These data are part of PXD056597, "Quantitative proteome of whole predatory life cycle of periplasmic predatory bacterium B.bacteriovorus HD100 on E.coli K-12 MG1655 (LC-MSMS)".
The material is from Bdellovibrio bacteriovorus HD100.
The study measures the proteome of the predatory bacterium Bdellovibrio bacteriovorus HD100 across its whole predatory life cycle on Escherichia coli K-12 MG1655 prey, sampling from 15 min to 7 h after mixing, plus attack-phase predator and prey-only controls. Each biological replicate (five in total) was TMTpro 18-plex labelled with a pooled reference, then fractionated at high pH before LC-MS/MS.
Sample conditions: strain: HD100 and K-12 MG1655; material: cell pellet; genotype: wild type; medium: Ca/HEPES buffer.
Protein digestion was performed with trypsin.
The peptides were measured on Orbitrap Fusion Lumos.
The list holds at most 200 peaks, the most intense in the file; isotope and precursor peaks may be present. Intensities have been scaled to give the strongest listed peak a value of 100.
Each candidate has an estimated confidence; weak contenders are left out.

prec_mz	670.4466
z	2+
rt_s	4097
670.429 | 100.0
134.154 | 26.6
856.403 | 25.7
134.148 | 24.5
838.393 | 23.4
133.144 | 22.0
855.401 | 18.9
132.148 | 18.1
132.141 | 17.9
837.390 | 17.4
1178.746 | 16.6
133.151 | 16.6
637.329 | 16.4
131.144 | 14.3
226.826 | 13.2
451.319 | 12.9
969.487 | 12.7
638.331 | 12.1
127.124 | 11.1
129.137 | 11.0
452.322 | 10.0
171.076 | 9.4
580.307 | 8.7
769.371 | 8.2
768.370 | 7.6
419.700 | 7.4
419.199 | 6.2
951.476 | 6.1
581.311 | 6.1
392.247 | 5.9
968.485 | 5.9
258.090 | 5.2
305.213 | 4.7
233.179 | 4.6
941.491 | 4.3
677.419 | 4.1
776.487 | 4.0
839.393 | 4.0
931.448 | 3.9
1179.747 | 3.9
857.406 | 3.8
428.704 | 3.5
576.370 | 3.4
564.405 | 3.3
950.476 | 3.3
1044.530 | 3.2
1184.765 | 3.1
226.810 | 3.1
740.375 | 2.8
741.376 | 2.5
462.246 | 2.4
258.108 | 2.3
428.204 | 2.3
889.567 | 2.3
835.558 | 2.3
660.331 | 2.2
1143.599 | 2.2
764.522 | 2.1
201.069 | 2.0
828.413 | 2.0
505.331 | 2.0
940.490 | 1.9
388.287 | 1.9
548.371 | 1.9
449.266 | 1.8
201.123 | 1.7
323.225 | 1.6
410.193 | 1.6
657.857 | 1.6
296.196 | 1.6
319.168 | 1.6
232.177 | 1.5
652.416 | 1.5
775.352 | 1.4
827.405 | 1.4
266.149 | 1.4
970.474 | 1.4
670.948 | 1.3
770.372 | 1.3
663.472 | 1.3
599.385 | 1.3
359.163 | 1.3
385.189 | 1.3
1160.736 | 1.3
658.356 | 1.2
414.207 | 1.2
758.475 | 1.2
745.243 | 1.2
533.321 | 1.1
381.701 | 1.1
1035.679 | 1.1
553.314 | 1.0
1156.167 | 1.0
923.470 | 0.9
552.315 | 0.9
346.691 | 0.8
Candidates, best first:
1) [TMTpro]-SIATVLK[TMTpro] (prob. 0.90)
Mods: a TMTpro tag on the N-terminus and a TMTpro tag on K7 | Formula: C49[13C]14H112N10[15N]4O16 | Precursor mass error: +4.1 ppm | Cleavages seen: 6 of 6 | Protein match: Uncharacterized protein (Bd1270, Q6MNI4) | Position in protein: 31-37 | Species: Bdellovibrio bacteriovorus | Order taken from the database: none
Identified fragments: reporter = 127.124, reporter = 129.137, reporter = 131.144, reporter = 132.141, reporter = 132.148, reporter = 133.144, reporter = 133.151, reporter = 134.148, reporter = 134.154, intact tag = 305.213, b1 = 392.247, y1 = 451.319, b2 = 505.331, a3 = 548.371, y2 = 564.405, b3 = 576.370, y3 = 663.472, b4 = 677.419, b5-H2O = 758.475, y4 = 764.522, b5 = 776.487, y5 = 835.558, b6 = 889.567